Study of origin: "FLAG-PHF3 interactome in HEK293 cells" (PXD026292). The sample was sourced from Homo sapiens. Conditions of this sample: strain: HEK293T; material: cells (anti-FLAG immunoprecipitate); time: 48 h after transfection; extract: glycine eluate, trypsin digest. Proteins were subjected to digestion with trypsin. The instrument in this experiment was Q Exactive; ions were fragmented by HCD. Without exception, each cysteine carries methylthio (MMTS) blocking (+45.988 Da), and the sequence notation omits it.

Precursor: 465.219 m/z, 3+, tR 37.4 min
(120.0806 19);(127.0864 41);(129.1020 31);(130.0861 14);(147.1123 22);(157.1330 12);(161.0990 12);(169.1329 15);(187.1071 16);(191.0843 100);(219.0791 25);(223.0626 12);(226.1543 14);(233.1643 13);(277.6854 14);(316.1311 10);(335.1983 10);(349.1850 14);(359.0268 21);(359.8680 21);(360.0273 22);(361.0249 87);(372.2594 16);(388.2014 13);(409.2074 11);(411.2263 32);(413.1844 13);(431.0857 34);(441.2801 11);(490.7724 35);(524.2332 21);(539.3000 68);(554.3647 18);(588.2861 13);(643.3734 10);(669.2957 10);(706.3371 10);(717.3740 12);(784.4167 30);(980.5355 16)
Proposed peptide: M(ox)APPVDDLS(ph)PKK
Estimated probability: 98%
Elemental formula: C57H97N14O22PS
Theoretical neutral mass: 1392.6360 Da
Matched intensity: 55%
Bonds covered: 5 of 11
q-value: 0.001
Protein's organism: Homo sapiens
Order not fixed by the main ion series: M1-A2, V5-S9, P10-K11
Peak assignments: 191.0843 -> a2 | 539.3000 -> y10-H3PO4^2 | 490.7724 -> y9-H3PO4^2 | 129.1020 -> y1-H2O | 784.4167 -> y7-H3PO4 | 219.0791 -> b2 | 147.1123 -> y1 | 524.2332 -> int(PPVDD) | 554.3647 -> y5-H3PO4 | 372.2594 -> y3 | 980.5355 -> y9-H3PO4 | 277.6854 -> y5-H3PO4^2 | 130.0861 -> y1-NH3 | 226.1543 -> int(PK) | 349.1850 -> b4-CH4SO | 588.2861 -> y10^2 | 413.1844 -> b4 | 409.2074 -> int(PPVD) | 441.2801 -> y4-H3PO4 | 335.1983 -> y6-H3PO4^2 | 316.1311 -> b3